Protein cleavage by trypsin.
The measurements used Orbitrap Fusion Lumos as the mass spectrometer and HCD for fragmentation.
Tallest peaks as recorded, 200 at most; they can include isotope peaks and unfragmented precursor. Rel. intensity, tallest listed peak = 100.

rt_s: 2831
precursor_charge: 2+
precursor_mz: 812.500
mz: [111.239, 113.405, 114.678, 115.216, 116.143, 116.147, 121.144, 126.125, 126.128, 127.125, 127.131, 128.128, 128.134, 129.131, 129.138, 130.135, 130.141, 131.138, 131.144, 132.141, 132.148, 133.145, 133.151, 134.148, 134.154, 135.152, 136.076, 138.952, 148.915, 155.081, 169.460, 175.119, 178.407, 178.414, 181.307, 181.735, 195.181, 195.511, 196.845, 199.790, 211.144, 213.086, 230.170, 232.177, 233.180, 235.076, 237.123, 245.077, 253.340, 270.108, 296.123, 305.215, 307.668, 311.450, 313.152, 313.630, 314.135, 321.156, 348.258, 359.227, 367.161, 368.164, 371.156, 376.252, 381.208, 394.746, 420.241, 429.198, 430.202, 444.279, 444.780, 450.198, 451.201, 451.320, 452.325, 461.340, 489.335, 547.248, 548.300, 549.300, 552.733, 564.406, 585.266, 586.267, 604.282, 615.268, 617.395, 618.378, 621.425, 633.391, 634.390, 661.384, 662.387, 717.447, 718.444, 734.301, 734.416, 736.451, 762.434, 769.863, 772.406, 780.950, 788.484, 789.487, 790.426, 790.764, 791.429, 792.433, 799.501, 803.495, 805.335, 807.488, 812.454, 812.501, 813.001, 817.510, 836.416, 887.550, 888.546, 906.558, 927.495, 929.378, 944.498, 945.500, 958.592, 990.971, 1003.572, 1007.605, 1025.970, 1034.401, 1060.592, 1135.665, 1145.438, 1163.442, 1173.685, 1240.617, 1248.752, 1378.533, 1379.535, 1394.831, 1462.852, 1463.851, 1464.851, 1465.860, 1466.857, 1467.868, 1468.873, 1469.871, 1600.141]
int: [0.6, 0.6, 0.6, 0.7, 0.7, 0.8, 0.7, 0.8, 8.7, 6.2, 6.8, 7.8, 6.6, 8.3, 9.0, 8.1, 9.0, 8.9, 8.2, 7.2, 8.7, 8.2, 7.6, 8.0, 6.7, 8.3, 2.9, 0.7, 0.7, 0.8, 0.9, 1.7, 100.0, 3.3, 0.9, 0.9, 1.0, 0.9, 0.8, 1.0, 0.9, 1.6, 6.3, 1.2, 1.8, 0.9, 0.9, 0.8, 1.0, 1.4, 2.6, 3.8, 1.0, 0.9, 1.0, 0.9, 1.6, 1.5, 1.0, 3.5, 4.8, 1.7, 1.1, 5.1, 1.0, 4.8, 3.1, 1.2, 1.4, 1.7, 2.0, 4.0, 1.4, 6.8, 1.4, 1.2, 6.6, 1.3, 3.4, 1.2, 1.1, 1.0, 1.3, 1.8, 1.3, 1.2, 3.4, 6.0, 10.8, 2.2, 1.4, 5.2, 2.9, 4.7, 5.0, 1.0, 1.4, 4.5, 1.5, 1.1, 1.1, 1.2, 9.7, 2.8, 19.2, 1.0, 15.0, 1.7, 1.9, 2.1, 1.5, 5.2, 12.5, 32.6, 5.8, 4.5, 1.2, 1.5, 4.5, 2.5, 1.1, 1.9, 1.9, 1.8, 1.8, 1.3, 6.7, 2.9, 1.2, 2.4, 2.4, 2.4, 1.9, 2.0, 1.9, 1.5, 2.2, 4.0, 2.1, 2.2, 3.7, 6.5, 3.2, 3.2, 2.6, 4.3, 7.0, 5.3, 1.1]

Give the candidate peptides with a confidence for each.
- [TMTpro]-AIQTVADGLK[TMTpro]: 99%

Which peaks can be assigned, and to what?
| m/z | ion |
|---|---|
| 451.320 | y1 |
| 564.406 | y2 |
| 621.425 | y3 |
| 736.451 | y4 |
| 807.488 | y5 |
| 906.558 | y6 |
| 1007.605 | y7 |
| 1135.665 | y8 |
| 1248.752 | y9 |
| 376.252 | b1 |
| 489.335 | b2 |
| 617.395 | b3 |
| 718.444 | b4 |
| 817.510 | b5 |
| 888.546 | b6 |
| 1003.572 | b7 |
| 1060.592 | b8 |
| 1173.685 | b9 |
| 444.780 | y6-H2O++ |
| 799.501 | b5-H2O |
| 348.258 | a1 |
| 461.340 | a2 |
| 803.495 | parent-H2O++ |
| 812.501 | parent++ |
| 305.215 | intact tag |
| 126.125 | reporter ion |
| 126.128 | reporter ion |
| 127.125 | reporter ion |
| 127.131 | reporter ion |
| 128.128 | reporter ion |
| 128.134 | reporter ion |
| 129.131 | reporter ion |
| 129.138 | reporter ion |
| 130.135 | reporter ion |
| 130.141 | reporter ion |
| 131.138 | reporter ion |
| 131.144 | reporter ion |
| 132.141 | reporter ion |
| 132.148 | reporter ion |
| 133.145 | reporter ion |
| 133.151 | reporter ion |
| 134.148 | reporter ion |
| 134.154 | reporter ion |
| 135.152 | reporter ion |
| 452.325 | y1 13C |
| 813.001 | parent++ 13C |

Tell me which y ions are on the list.
y1, y2, y3, y4, y5, y6, y7, y8 and y9.

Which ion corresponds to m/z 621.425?
m/z 621.425 is identified as y3, representing the last 3 residues (GLK), charge 1+.

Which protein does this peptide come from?
RAC-alpha serine/threonine-protein kinase (AKT1, P31749), residues 102 to 111.